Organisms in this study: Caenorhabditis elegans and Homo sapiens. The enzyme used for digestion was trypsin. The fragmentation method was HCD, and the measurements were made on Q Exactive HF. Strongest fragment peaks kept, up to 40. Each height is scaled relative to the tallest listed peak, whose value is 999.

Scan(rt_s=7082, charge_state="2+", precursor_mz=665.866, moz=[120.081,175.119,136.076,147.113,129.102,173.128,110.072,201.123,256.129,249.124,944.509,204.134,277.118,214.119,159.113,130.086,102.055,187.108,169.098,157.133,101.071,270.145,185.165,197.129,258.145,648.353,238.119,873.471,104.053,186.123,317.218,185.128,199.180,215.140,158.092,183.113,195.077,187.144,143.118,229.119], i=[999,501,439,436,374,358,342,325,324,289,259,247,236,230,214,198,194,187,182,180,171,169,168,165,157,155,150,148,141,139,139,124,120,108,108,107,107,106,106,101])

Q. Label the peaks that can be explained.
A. 147.113 -> y1, 204.134 -> y2, 317.218 -> y3, 873.471 -> y8, 944.509 -> y9, 187.108 -> b2, 129.102 -> y1-H2O, 130.086 -> y1-NH3, 186.123 -> y2-H2O, 169.098 -> b2-H2O, 256.129 -> b3-H2O, 159.113 -> a2, 102.055 -> imm E

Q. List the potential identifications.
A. VSSLAEELNAIGK
Estimated confidence: almost certain, 99%
Other possibilities: none close

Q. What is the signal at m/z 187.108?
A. The annotation at m/z 187.108 is b2, which stands for the first 2 residues (VS), charge 1+.